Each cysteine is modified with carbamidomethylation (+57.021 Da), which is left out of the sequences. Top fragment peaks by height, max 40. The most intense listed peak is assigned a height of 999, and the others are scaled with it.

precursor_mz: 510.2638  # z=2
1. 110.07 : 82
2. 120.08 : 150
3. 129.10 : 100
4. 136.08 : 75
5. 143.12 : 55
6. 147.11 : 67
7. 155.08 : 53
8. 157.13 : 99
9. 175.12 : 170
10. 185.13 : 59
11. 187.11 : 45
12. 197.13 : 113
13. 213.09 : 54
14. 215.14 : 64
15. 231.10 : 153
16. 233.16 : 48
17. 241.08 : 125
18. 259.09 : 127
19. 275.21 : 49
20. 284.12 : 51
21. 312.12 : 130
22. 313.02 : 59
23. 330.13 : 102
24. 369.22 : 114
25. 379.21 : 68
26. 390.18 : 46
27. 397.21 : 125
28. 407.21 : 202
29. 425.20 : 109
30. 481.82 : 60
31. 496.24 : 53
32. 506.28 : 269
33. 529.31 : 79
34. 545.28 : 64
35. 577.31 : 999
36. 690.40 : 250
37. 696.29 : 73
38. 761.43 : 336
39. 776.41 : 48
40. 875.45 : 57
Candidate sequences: {"EEAIAVTMR": "high"}
Chemical formula: C42H74N12O15S; Calculated mass: 1018.5117 Da; Share of listed intensity explained: 65%; Taxon: Homo sapiens; Residues the ladder does not order: T7-M8
Peak annotations:
157.13: internal AI-CO
175.12: y1+
185.13: internal AI
231.10: a2+
241.08: b2-H2O+
259.09: b2+
312.12: b3-H2O+
330.13: b3+
390.18: y3-NH3+
407.21: y3+
425.20: b4-H2O+
496.24: b5-H2O+
506.28: y4+
577.31: y5+
690.40: y6+
761.43: y7+

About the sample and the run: Biological source: Homo sapiens. Protease used: trypsin. Fragmented using HCD.